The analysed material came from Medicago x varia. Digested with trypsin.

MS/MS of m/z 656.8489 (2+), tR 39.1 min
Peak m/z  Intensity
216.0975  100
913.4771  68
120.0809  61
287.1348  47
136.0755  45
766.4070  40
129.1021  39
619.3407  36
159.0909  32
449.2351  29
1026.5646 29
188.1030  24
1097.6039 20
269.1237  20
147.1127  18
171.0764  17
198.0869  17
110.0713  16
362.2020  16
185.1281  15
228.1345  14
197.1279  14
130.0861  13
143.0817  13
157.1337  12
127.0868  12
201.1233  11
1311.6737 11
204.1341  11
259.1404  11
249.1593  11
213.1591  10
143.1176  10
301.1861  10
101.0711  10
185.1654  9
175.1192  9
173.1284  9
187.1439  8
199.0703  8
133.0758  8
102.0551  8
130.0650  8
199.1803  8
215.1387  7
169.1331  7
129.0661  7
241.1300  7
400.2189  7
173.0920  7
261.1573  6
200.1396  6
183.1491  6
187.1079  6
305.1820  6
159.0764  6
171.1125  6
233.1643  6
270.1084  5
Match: unassigned
Observed mass: 1311.683 Da